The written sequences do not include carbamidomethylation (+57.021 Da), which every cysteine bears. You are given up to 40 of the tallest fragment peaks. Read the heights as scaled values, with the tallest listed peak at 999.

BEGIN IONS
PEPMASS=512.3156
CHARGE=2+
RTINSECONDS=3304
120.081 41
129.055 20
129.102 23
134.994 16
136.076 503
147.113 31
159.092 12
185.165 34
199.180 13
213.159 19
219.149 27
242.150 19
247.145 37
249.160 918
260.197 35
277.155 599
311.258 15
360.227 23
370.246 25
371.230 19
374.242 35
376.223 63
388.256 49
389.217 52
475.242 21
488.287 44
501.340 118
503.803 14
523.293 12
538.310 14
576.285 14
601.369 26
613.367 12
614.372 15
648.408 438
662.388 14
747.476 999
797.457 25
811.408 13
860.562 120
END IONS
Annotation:
m/z 147.11: y(1)
m/z 260.20: y(2)
m/z 388.26: y(3)
m/z 501.34: y(4)
m/z 648.41: y(5)
m/z 747.48: y(6)
m/z 374.24: y(6)(2+)
m/z 860.56: y(7)
m/z 277.16: b(2)
m/z 376.22: b(3)
m/z 523.29: b(4)
m/z 129.10: y(1)-H2O
m/z 370.25: y(3)-H2O
m/z 371.23: y(3)-NH3
m/z 249.16: a(2)
m/z 503.80: precursor-NH3(2+)
m/z 185.17: int LV-CO
m/z 213.16: int LV
m/z 219.15: int VF-CO
m/z 242.15: int LQ
m/z 247.15: int VF
m/z 360.23: int LVF
m/z 389.22: int FLQ
m/z 488.29: int VFLQ
m/z 120.08: imm. F
m/z 136.08: imm. Y
ID: YLVFLQIK [firm, 99%]
Modifications: none
Theoretical neutral mass: 1022.6165 Da
Error: +0.2 ppm
Share of listed intensity explained: 95%
Source protein: FERM domain-containing protein 5 (FRMD5, Q7Z6J6)
Protein positions: 111-118
Protein's organism: Homo sapiens
Order not shown by the fragments: none

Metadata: The sample was taken from Homo sapiens. Enzymatic digestion was performed using trypsin. Fragmentation method: HCD.